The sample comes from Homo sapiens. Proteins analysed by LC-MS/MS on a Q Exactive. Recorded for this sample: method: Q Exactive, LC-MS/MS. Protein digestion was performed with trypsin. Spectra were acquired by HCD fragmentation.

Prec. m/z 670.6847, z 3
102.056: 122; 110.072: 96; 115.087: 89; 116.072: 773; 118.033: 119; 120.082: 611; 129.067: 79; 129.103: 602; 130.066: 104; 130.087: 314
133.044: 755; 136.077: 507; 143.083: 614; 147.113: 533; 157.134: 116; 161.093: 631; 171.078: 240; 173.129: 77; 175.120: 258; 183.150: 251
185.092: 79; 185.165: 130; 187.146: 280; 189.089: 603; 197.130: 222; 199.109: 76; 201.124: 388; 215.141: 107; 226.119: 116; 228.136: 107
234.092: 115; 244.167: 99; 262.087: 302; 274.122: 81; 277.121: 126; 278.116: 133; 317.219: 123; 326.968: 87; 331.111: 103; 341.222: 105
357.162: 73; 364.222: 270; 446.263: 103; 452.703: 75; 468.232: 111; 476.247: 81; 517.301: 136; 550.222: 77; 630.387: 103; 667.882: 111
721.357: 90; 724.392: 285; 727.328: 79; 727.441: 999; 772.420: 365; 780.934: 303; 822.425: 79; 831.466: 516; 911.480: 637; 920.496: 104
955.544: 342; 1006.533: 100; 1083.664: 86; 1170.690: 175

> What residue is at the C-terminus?
Lysine, K.

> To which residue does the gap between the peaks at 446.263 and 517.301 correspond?
The residue mass of alanine (A) is 71.037, which matches the gap of 71.038.

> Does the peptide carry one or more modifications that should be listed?
Yes (carbamidomethylation on C3 and deamidation on Q15).

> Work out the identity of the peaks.
727.441  y7
133.044  imm C(cam)
911.480  y16 2+
161.093  a2
189.089  b2
129.103  y1-H2O
147.113  y1
831.466  y15 2+
136.077  imm Y
772.420  y14-NH3 2+
955.544  y9
130.087  y1-NH3
780.934  y14 2+
262.087  internal TC[+57.0215]
724.392  y13 2+
187.146  internal TI-CO
364.222  y7 2+
171.078  b2-H2O
197.130  internal TI-H2O
1170.690  y11
517.301  y5
278.116  internal NY
317.219  y3
234.092  internal TC[+57.0215]-CO
215.141  internal TI
228.136  internal IN
630.387  y6
446.263  y4
331.111  b3-H2O

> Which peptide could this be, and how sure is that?
STC[+57.0215]TINYSKDLPLAQ[+0.9840]GIK
Confidence in the match: near certain
Close rivals: -

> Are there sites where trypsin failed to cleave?
After K9; 1 in total.

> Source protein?
Alpha-aminoadipic semialdehyde dehydrogenase (ALDH7A1, P49419), residues 520 to 537.